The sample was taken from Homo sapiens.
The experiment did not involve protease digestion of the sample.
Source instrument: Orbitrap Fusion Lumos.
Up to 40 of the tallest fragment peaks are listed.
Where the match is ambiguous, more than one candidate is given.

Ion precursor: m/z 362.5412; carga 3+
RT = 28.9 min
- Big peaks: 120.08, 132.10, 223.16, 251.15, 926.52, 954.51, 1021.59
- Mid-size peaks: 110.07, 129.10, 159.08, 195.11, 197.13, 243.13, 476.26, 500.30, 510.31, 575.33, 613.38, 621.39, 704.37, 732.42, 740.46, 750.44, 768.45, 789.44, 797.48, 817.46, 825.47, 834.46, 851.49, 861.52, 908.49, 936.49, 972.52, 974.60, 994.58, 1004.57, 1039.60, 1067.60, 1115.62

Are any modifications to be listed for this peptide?
No modifications to list.

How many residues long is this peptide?
9 residues in total.

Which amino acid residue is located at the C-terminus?
Residue: leucine or isoleucine (L/I).

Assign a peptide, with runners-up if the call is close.
1. HLKNKFGEL	99%

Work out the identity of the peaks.
132.10: y1
251.15: b2
621.39: b5
768.45: b6
825.47: b7
954.51: b8
243.13: y2-H2O
817.46: y7-H2O
476.26: b4-NH3
750.44: b6-H2O
223.16: a2
740.46: a6
797.48: a7
926.52: a8
110.07: imm. H
120.08: imm. F

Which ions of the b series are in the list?
b2, b5, b6, b7 and b8.

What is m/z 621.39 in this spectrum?
The signal at m/z 621.39 is annotated b5: the first 5 residues (HLKNK), charge 1+.